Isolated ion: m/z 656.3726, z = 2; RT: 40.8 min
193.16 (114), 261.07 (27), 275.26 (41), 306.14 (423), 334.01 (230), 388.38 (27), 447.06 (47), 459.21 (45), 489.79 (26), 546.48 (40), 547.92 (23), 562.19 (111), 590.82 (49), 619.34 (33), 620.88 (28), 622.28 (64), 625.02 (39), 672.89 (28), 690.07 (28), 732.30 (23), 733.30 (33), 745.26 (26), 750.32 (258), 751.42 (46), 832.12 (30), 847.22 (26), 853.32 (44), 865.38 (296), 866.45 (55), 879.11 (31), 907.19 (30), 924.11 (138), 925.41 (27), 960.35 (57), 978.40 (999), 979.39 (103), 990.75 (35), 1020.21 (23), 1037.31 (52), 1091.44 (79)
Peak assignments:
m/z 459.21: y4
m/z 622.28: y5
m/z 750.32: y6
m/z 865.38: y7
m/z 978.40: y8
m/z 489.79: y8 2+
m/z 1091.44: y9
m/z 334.01: b2
m/z 447.06: b3
m/z 562.19: b4
m/z 853.32: b6
m/z 1037.31: b8
m/z 732.30: y6-H2O
m/z 733.30: y6-NH3
m/z 960.35: y8-H2O
m/z 193.16: a1
m/z 306.14: a2
m/z 751.42: y6 M+1
m/z 866.45: y7 M+1
m/z 979.39: y8 M+1
Top hit: (cam)-YLLDQYALKK (85%)
Molecular formula: C62H98N14O17
Calculated mass: 1310.7234 Da
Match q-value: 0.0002
From protein: Myomesin 2 (Myom2, Q14BI5)
Organism: Mus musculus
Observed mass: 1310.731 Da

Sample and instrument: Taxon: Mus musculus. Sample conditions: material: heart ventricle lysate. Digestion protease: trypsin. The instrument was LTQ Orbitrap Discovery, and the fragmentation method was CID. Expect fragment mass errors of up to 0.5 m/z.